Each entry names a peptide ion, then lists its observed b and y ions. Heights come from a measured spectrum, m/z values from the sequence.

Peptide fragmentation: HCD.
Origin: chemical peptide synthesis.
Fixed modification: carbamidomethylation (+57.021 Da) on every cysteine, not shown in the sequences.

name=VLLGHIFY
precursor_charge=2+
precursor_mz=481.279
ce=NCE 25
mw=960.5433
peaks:
182.081 <20> y1
213.160 <53> b2
317.208 <2> b6^2+
326.244 <2> b3
329.150 <7> y2
375.203 <3> y6^2+
390.742 <3> b7^2+
431.745 <4> y7^2+
442.234 <1> y3
520.324 <4> b5
579.293 <4> y4
633.408 <11> b6
636.314 <19> y5
749.398 <100> y6
780.477 <19> b7
862.482 <26> y7

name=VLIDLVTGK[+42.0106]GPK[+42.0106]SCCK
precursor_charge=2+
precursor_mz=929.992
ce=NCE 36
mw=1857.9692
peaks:
147.113 <6> y1
213.160 <68> b2
307.143 <25> y2
326.244 <7> b3
441.271 <62> b4
467.174 <28> y3
554.206 <63> y4
554.355 <13> b5
724.312 <8> y5
821.364 <55> y6
878.386 <100> y7
1048.491 <18> y8
1105.513 <45> y9
1206.561 <64> y10
1305.629 <19> y11
1418.713 <2> y12
1533.740 <2> y13

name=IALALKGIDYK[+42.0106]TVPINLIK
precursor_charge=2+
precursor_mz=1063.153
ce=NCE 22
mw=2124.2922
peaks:
298.213 <3> b3
369.250 <20> b4
373.281 <2> y3
482.334 <30> b5
487.324 <4> y4
610.429 <19> b6
667.450 <4> b7
697.461 <100> y6
780.534 <22> b8
796.529 <10> y7
822.490 <13> y14^2+
879.032 <9> y15^2+
895.561 <39> b9
897.577 <13> y8
914.551 <5> y16^2+
933.559 <29> b17^2+
990.101 <5> b18^2+
1058.625 <9> b10
1067.682 <11> y9
1228.730 <13> b11
1230.746 <42> y10
1329.778 <10> b12
1345.773 <22> y11
1428.846 <69> b13
1458.857 <4> y12
1515.878 <51> y13
1638.983 <5> b15
1643.973 <8> y14

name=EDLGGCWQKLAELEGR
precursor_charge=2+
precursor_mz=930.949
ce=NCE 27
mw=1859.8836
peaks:
232.140 <19> y2
474.267 <12> y4
603.310 <12> y5
674.347 <25> y6
723.862 <12> y12^2+
752.372 <25> y13^2+
787.431 <25> y7
808.914 <100> y14^2+
866.428 <12> y15^2+
915.526 <19> y8
1043.584 <12> y9
1187.551 <6> b10
1229.664 <12> y10
1387.631 <6> b12

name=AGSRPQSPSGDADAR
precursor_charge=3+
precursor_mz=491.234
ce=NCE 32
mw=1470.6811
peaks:
129.066 <12> b2
175.119 <9> y1
216.098 <2> b3
246.156 <100> y2
299.159 <9> b6^2+
342.675 <15> b7^2+
361.183 <11> y3
372.199 <18> b4
391.201 <9> b8^2+
394.680 <46> y8^2+
432.220 <41> y4
434.717 <3> b9^2+
438.196 <3> y9^2+
469.252 <5> b5
547.247 <17> y5
597.310 <36> b6
604.269 <69> y6
628.803 <5> y12^2+
672.319 <28> y13^2+
684.342 <87> b7
691.301 <87> y7
700.829 <53> y14^2+
788.353 <62> y8
868.427 <3> b9
875.385 <11> y9
925.449 <2> b10
1100.497 <2> y11

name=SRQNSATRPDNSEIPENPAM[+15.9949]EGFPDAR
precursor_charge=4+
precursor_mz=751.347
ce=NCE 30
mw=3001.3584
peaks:
175.119 <2> y1
229.622 <2> y4^2+
246.156 <30> y2
361.183 <1> y3
458.236 <21> y4
469.705 <4> y8^2+
553.750 <22> y10^2+
557.273 <10> b10^2+
605.304 <6> y5
610.772 <2> y11^2+
614.295 <2> b11^2+
632.965 <1> b17^3+
657.811 <3> b12^2+
662.326 <25> y6
665.316 <2> b18^3+
722.332 <38> b13^2+
723.820 <5> y13^2+
778.874 <75> b14^2+
780.362 <4> y14^2+
791.368 <21> y7
827.401 <1> b15^2+
891.922 <29> b16^2+
901.460 <2> b8
920.416 <1> y25^3+
938.404 <29> y8
948.943 <100> b17^2+
1009.441 <5> y9
1032.988 <9> b19^2+
1106.494 <7> y10
1113.540 <1> b10

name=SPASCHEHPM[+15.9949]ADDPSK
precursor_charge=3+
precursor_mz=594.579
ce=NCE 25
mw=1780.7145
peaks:
147.113 <3> y1
185.092 <9> b2
234.145 <3> y2
256.129 <6> b3
331.198 <65> y3
343.161 <2> b4
438.692 <17> y8^2+
446.225 <3> y4
453.680 <3> b8^2+
507.221 <1> y9^2+
571.743 <2> y10^2+
575.724 <1> b10^2+
640.272 <4> y11^2+
668.756 <5> b12^2+
720.288 <7> y12^2+
726.269 <100> b13^2+
763.804 <20> y13^2+
774.796 <1> b14^2+
799.322 <21> y14^2+
818.312 <4> b15^2+
876.377 <3> y8
906.352 <10> b8

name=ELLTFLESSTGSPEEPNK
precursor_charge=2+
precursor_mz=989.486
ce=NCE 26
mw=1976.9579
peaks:
147.113 <3> y1
243.134 <43> b2
261.156 <9> y2
356.218 <17> b3
358.208 <100> y3
457.266 <18> b4
487.251 <18> y4
604.334 <26> b5
616.294 <2> y5
687.823 <2> y13^2+
713.346 <77> y6
717.418 <15> b6
761.357 <2> y14^2+
800.378 <20> y7
811.881 <1> y15^2+
846.461 <10> b7
857.400 <39> y8
868.423 <1> y16^2+
933.493 <6> b8
958.448 <29> y9
1020.525 <1> b9
1045.480 <34> y10
1132.512 <66> y11
1261.554 <58> y12
1265.626 <5> b12
1374.638 <42> y13
1521.707 <24> y14
1620.764 <2> b15
1622.754 <16> y15
1735.839 <2> y16

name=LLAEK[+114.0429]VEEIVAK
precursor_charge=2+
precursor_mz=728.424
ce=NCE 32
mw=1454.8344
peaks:
147.113 <32> y1
218.150 <64> y2
227.175 <93> b2
298.213 <29> b3
317.218 <39> y3
427.255 <11> b4
430.302 <26> y4
515.301 <31> y8^2+
559.345 <24> y5
570.319 <7> b9^2+
579.822 <16> y9^2+
615.340 <59> y10^2+
655.372 <6> b11^2+
669.393 <9> b5
671.882 <37> y11^2+
688.388 <70> y6
768.461 <12> b6
787.456 <96> y7
897.504 <4> b7
1026.547 <14> b8
1029.594 <59> y8
1139.631 <10> b9
1158.636 <42> y9
1229.674 <100> y10
1238.699 <4> b10

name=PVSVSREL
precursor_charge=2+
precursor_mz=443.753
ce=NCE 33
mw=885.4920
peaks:
132.102 <2> y1
197.128 <12> b2
284.160 <3> b3
504.278 <7> y4
603.346 <8> y5
690.378 <100> y6
789.446 <32> y7

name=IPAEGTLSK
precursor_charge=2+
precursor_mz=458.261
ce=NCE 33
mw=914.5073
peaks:
147.113 <16> y1
211.144 <7> b2
234.145 <16> y2
282.181 <2> b3
347.229 <7> y3
401.719 <100> y8^2+
448.277 <3> y4
505.298 <19> y5
569.293 <5> b6
634.341 <33> y6
705.378 <66> y7
802.430 <31> y8

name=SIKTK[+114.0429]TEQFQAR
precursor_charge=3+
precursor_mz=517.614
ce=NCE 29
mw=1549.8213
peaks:
175.119 <9> y1
201.123 <19> b2
246.156 <12> y2
261.145 <4> y4^2+
325.174 <2> y5^2+
329.218 <2> b3
336.706 <3> b5^2+
374.215 <27> y3
387.229 <1> b6^2+
389.696 <1> y6^2+
430.266 <3> b4
440.220 <1> y7^2+
451.751 <4> b7^2+
515.780 <3> b8^2+
521.283 <65> y4
561.289 <5> y8^2+
589.314 <2> b9^2+
611.812 <12> y9^2+
649.342 <47> y5
672.404 <5> b5
675.860 <100> y10^2+
732.402 <4> y11^2+
773.452 <3> b6
778.384 <17> y6
879.432 <18> y7
902.494 <3> b7
1030.553 <1> b8
1121.570 <2> y8
1222.617 <2> y9